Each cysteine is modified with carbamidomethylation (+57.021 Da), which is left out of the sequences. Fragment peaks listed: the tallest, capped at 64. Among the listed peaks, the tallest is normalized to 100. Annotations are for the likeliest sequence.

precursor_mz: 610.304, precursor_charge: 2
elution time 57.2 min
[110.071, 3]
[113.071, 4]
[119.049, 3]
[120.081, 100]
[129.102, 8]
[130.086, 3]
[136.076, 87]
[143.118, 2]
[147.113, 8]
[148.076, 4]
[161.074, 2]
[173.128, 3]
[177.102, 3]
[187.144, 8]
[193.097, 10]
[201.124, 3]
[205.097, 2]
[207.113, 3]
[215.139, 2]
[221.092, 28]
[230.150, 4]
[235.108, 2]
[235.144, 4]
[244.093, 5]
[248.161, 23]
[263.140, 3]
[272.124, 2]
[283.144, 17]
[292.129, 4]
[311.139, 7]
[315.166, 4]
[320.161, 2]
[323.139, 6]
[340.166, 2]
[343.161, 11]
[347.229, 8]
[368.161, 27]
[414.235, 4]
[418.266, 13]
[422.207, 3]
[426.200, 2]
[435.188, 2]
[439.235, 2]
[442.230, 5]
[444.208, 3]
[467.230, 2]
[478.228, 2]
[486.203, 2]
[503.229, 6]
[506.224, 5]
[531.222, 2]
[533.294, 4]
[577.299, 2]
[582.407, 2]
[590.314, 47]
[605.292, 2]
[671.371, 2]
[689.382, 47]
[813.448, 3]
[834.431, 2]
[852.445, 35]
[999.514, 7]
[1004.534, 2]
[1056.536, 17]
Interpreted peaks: imm F = 120.081 | imm Y = 136.076 | y7 = 689.382 | y6 = 590.314 | y8 = 852.445 | b2 = 221.092 | b3 = 368.161 | y2 = 248.161 | y10 = 1056.536 | internal FY-28 = 283.144 | y4 = 418.266 | internal VGDA = 343.161 | a2 = 193.097 | y1 = 147.113 | y3 = 347.229 | y1-18 = 129.102 | y9 = 999.514 | internal FY = 311.139 | a4 = 503.229 | internal GDA = 244.093 | internal YV-28 = 235.144 | y5 = 533.294 | y2-18 = 230.150 | y1-17 = 130.086 | internal YV = 263.140 | internal VT-28 = 173.128 | internal VT = 201.124 | internal GF-28 = 177.102 | internal GFYV = 467.230 | internal VGD = 272.124 | b4 = 531.222 | internal YVGD = 435.188 | a3 = 340.166 | internal GF = 205.097 | y8-18 = 834.431 | y7-18 = 671.371 | internal YVG = 320.161
First choice: YGFYVGDAVTK
Reliability: almost certain
Next best: none found
Molecular formula: C58H82N12O17; Share of listed intensity explained: 87%; Residues the ladder does not order: none

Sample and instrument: Proteins were cut into peptides with trypsin. Spectra were recorded on Orbitrap Exploris 480 using HCD fragmentation.